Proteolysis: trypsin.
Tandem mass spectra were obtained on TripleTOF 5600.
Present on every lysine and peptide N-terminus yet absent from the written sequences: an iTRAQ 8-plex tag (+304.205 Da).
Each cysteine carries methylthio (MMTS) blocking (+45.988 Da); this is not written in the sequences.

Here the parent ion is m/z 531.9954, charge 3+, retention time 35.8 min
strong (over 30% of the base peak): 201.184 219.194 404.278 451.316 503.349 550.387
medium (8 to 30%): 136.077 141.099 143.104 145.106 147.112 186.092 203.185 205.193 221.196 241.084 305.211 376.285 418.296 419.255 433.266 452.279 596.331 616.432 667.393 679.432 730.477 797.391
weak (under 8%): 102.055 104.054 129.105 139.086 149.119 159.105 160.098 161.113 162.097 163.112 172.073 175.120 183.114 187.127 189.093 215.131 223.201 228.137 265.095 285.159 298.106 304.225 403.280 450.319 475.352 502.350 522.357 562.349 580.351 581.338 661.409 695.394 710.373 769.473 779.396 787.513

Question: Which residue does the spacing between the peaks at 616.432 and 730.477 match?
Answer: Peak-to-peak difference 114.045; matches asparagine (N), residue mass 114.043.

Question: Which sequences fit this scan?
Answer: VVINGQEVK 99%

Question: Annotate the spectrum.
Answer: y_1 at 451.316; b_1 at 404.278; b_2 at 503.349; y_2 at 550.387; intact tag at 305.211; b_3 at 616.432; y_3 at 679.432; a_1 at 376.285; b_4 at 730.477; b_5 at 787.513; int. NG at 172.073; immonium E at 102.055; a_2 at 475.352; y_3-18 at 661.409; b_5-18 at 769.473

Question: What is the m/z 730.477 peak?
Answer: It is b_4 at m/z 730.477: the first 4 residues (VVIN), charge 1+.

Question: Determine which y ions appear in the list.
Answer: y1, y2 and y3.